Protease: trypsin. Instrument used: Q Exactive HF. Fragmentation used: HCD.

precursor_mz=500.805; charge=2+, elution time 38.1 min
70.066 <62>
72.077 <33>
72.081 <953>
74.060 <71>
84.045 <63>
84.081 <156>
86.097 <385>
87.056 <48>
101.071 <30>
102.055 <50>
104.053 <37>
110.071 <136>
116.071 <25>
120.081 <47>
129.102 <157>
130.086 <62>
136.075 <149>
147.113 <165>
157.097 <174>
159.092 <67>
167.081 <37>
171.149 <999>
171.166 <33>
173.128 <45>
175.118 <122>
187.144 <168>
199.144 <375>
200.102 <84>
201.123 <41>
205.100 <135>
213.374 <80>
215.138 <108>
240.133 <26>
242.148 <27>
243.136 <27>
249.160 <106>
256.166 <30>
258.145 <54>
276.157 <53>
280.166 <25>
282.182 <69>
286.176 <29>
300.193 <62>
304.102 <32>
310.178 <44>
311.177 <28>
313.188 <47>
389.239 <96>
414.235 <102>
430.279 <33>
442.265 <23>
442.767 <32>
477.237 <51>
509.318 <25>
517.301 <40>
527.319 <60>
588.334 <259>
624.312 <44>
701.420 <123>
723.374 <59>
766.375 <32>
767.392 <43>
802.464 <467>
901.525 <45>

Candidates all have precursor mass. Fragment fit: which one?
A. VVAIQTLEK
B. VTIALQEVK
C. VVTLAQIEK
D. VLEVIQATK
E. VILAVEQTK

(C)
Matched b and y ions stand at 6 for A, 3 for B, 10 for C, 2 for D and 2 for E.

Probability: 99%
Peak identities:
72.081 → immonium V
74.060 → immonium T
84.045 → immonium E-H2O
84.081 → immonium K-NH3
86.097 → immonium L/I
101.071 → immonium Q
102.055 → immonium E
129.102 → y1-H2O+
130.086 → y1-NH3+
147.113 → y1+
171.149 → a2+
173.128 → int VT-CO
187.144 → int TL-CO
199.144 → b2+
200.102 → int AQ
201.123 → int VT
215.138 → int TL
242.148 → int QI
243.136 → int IE
258.145 → y2-H2O+
276.157 → y2+
282.182 → b3-H2O+
286.176 → int TLA
300.193 → b3+
313.188 → int LAQ
389.239 → y3+
414.235 → int TLAQ
442.265 → y8-H2O++
517.301 → y4+
588.334 → y5+
701.420 → y6+
802.464 → y7+
901.525 → y8+